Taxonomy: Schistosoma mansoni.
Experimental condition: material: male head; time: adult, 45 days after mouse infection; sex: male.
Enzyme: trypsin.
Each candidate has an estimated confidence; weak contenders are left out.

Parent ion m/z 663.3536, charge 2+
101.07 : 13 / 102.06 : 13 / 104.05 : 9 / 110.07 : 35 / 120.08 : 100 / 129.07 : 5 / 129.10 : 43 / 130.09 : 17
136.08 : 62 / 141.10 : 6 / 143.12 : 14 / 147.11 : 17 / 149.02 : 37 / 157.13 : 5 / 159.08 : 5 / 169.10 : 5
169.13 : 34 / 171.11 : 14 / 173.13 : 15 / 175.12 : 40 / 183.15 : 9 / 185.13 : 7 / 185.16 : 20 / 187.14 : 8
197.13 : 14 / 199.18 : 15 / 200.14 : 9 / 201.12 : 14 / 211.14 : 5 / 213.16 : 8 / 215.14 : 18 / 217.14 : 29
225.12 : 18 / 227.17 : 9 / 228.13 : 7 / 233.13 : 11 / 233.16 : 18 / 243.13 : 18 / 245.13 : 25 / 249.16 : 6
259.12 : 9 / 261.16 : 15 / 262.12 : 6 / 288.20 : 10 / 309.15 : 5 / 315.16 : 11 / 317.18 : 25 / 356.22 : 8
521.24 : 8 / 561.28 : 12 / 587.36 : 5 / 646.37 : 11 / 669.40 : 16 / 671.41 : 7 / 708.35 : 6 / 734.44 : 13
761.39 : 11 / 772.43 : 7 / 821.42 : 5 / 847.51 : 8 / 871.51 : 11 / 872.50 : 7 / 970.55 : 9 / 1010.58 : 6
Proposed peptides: {"LMIFIFGWGNK": "90%"}
Modified residues: none; Precursor error: -5.7 ppm; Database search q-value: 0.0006
What each peak is: immonium M (104.05), immonium F (120.08), y1-H2O (129.10), y1-NH3 (130.09), y1 (147.11), a2 (217.14), b2 (245.13), y2 (261.16), y5 (561.28), y6 (708.35), y7 (821.42)